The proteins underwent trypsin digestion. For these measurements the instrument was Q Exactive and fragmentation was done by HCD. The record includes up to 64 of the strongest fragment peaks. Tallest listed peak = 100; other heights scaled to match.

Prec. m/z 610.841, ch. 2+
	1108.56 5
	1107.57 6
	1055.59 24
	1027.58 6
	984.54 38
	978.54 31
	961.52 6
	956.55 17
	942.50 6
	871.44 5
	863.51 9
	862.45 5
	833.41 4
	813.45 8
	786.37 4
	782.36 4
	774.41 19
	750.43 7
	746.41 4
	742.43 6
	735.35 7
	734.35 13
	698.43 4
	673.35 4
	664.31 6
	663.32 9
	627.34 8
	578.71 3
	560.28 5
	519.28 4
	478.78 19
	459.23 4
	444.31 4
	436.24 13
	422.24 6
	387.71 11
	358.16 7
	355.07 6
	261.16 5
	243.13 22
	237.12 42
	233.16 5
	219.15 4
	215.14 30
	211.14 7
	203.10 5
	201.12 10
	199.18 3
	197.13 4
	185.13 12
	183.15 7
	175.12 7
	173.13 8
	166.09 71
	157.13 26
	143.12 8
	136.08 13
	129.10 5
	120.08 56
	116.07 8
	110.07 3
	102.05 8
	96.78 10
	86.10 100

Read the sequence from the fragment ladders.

The precursor ion (m/z 610.841, charge 2+) has a neutral mass of 1219.667 Da.

Here is the y series, read from the C-terminus and starting from water plus a proton (19.018):
y1 166.09: +147.07 = F
y2 237.12: +71.03 = A
y 750.43: +513.31 = an unread stretch
y 863.51: +113.08 = L/I
y 978.54: +115.03 = D
y 1107.57: +129.03 = E
From the last y ion to the whole peptide (MH+): 113.10 = L/I

b series, reading in from the N-terminus, initial value a proton (1.007):
b2 243.13: +242.12 = tentatively E + L/I, or K + N, order unknown
b3 358.16: +115.03 = D
b5 627.34: +269.18 = tentatively L/I + R, order unknown
b6 774.41: +147.07 = F
b8 984.54: +210.13 = tentatively L/I + P, order unknown
b9 1055.59: +71.05 = A
Subtract the last b ion from the whole peptide (MH+, less water): 147.07 = F

Between the cleavages of b 627.34 and y 750.43, by the precursor mass: 156.09 = R

That gives LEDLRF<gap 210.13>AF; these steps do not settle the rest. Mass does not tell L from I, so L stands for either.

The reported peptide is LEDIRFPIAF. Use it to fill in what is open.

Gap 210.13 -> PI (210.137)
Whole peptide: calculated 1219.660 Da, measured 1219.667.

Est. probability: 90%
Fragment ions: 166.09 is y1, 237.12 is y2, 750.43 is y6, 863.51 is y7, 978.54 is y8, 1107.57 is y9, 243.13 is b2, 358.16 is b3, 627.34 is b5, 774.41 is b6, 387.71 is b6^2, 436.24 is b7^2, 984.54 is b8, 1055.59 is b9, 519.28 is b9-H2O^2, 215.14 is a2, 956.55 is a8, 1027.58 is a9, 157.13 is int. IA-CO, 183.15 is int. PI-CO, 185.13 is int. IA, 211.14 is int. PI, 86.10 is imm. L/I, 102.05 is imm. E, 120.08 is imm. F